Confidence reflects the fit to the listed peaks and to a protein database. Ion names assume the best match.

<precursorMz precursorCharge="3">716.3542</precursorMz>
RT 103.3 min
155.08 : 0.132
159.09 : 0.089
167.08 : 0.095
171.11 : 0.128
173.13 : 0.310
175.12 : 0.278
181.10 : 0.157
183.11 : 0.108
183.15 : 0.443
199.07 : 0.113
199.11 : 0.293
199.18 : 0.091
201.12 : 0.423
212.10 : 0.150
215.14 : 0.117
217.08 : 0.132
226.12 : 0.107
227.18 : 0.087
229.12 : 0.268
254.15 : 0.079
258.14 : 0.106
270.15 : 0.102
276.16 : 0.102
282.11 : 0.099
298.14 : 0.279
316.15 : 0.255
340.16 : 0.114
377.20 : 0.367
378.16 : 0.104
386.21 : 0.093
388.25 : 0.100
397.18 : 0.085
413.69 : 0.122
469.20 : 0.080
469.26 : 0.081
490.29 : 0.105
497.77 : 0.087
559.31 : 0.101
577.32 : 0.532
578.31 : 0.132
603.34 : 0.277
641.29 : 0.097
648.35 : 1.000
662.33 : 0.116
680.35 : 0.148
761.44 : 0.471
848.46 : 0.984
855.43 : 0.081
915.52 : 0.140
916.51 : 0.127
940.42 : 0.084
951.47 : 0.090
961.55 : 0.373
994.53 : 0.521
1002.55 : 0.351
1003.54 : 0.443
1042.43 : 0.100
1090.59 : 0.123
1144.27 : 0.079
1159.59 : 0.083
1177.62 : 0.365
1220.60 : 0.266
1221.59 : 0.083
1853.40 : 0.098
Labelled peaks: y2 +EK at 276.16; y3 +T at 377.20; y4 +L at 490.29; y5 +S at 577.32; y6 +A at 648.35; y7 +L at 761.44; y8 +S at 848.46; y9 +L at 961.55; y10 +E at 1090.59; y11 +S at 1177.62; y2-H2O at 258.14; y5-H2O at 559.31; b6-H2O at 469.20; int PNNA at 397.18
Matches:
  GSPTGSSPNNASELSLASLTEK, fairly high, 90%
Modified residues: none; Calculated monoisotopic mass: 2146.0390 Da; Precursor error: +0.8 ppm; Bond coverage: 10 of 21

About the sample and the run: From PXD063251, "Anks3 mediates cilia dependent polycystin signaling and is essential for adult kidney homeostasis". The material is from Mus musculus. The study asks how Anks3 mediates cilia-dependent polycystin signaling in the kidney. Anks3 was immunoprecipitated from primary kidney cell cultures of an inducible Pkd1 conditional mouse line, with (Pkd1 knockout) or without (wild type) in vitro doxycycline induction, three mice each. The Anks3 interactors and phosphorylation changes were compared by label-free proteomics. The sample: strain: Pkd1 flox/flox; Pax8rtTA; TetOCre; material: primary kidney cell culture; extract: anti-Anks3 immunoprecipitate, 75 kDa gel band. Proteolysis was carried out with trypsin. Acquisition instrument: Q Exactive Plus.